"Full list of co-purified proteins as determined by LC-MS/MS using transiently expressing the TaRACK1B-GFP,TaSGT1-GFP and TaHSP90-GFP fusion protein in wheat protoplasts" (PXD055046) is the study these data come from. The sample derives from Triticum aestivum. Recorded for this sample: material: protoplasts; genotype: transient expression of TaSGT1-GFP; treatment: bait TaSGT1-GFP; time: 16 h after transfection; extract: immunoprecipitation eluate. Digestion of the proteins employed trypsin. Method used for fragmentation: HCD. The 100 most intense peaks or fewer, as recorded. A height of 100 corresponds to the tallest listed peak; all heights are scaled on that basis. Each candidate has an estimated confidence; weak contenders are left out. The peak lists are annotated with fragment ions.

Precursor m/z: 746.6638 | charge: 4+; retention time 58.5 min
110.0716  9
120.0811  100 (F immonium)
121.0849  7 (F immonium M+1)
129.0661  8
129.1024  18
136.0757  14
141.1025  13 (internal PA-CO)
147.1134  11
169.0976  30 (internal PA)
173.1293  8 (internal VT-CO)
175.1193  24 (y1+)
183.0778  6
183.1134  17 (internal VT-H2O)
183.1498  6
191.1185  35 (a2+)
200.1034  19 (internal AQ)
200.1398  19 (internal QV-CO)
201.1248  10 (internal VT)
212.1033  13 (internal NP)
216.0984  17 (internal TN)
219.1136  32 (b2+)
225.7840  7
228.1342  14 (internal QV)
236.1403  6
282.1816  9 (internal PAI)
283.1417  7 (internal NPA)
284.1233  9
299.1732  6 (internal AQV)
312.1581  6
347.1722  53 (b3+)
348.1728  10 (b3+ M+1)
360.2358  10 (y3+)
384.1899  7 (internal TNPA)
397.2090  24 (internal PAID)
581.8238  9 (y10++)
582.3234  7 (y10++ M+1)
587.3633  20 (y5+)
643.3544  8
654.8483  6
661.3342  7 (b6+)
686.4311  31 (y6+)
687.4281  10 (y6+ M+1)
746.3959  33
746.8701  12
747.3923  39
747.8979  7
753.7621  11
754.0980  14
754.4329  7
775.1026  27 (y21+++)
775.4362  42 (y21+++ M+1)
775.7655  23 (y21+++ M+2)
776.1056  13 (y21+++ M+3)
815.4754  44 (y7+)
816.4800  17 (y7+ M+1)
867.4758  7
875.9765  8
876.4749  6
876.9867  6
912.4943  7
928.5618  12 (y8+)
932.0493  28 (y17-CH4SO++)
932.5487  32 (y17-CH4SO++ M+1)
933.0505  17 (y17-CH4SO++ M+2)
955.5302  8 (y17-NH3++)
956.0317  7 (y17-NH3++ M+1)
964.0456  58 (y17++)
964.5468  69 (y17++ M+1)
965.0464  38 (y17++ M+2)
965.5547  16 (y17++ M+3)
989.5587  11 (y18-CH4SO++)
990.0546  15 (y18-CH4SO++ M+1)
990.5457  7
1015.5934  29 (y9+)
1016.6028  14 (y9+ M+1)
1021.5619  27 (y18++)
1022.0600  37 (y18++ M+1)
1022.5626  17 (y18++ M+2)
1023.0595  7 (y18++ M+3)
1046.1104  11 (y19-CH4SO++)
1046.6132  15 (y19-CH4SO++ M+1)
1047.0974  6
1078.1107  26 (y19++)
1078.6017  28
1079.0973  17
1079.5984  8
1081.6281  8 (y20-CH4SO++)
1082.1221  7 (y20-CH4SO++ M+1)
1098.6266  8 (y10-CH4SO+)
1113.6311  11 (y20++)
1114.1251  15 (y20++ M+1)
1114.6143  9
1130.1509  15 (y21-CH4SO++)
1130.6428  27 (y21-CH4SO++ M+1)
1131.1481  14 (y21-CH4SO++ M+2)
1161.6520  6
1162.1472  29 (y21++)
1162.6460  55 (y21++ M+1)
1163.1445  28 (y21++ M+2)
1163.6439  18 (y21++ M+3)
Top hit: FAQVTNPAIDPLREGLVM(ox)SLEVNIGKR
Probability: 0.45
Other contenders: FAQVTNPAIDPLREGLVM(ox)SLEVNLGKR (confidence 0.45)
These differ only by I and L, which have the same mass.
Neutral mass: 2982.626 Da